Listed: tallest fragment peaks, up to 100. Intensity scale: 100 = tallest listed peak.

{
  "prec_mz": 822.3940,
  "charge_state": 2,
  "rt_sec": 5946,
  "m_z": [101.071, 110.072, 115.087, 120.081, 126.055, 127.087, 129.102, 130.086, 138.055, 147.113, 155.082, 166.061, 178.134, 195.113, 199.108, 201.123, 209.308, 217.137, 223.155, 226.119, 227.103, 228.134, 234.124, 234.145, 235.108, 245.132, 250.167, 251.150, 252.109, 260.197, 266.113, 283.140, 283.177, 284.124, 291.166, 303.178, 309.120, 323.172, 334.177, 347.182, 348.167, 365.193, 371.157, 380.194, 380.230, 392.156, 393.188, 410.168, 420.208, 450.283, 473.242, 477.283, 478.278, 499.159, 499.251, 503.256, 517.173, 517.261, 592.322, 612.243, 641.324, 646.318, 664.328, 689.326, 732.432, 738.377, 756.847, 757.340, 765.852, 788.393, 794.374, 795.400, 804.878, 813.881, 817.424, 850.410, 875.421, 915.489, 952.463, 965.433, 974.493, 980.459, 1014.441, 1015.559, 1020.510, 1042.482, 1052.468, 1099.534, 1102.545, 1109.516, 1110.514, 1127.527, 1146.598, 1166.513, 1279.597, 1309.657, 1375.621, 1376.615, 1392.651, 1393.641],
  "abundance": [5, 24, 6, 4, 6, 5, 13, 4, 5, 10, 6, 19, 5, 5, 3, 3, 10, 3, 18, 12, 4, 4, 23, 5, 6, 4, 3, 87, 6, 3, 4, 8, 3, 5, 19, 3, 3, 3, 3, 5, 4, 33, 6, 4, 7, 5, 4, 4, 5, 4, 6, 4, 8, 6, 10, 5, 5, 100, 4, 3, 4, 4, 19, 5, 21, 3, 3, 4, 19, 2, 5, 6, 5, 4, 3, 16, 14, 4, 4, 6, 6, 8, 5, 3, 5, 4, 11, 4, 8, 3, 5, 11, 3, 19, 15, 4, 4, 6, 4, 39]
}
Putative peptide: LHNLNSN[Deamidated]WFPEGSK, 0.99
Formula: C74H106N20O23
Explained intensity: 65%
Bond coverage: 13 of 13
Order not fixed by the main ion series: none
Fragment matches:
- 147.113: y1
- 234.145: y2
- 291.166: y3
- 420.208: y4
- 517.261: y5
- 664.328: y6
- 850.410: y7
- 965.433: y8
- 1052.468: y9
- 1166.513: y10
- 1279.597: y11
- 1393.641: y12
- 765.852: y13++
- 251.150: b2
- 365.193: b3
- 478.278: b4
- 592.322: b5
- 794.374: b7
- 980.459: b8
- 1127.527: b9
- 129.102: y1-H2O
- 130.086: y1-NH3
- 499.251: y5-H2O
- 646.318: y6-H2O
- 1375.621: y12-H2O
- 1376.615: y12-NH3
- 756.847: y13-H2O++
- 757.340: y13-NH3++
- 347.182: b3-H2O
- 348.167: b3-NH3
- 1109.516: b9-H2O
- 223.155: a2
- 450.283: a4
- 952.463: a8
- 1099.534: a9
- 813.881: precursor-NH3++
- 199.108: internal PE-CO
- 227.103: internal PE
- 228.134: internal NL
- 252.109: internal HN
- 266.113: internal PEG-H2O
- 284.124: internal PEG
- 371.157: internal PEGS
- 110.072: immonium H
- 120.081: immonium F

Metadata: Source organism: Homo sapiens. Conditions of this sample: material: stimulated saliva; extract: LysC and trypsin digest; method: nano-LC C18 reversed phase, Q Exactive HF, top12 DDA HCD. Proteolysis: trypsin. Fragmentation by HCD.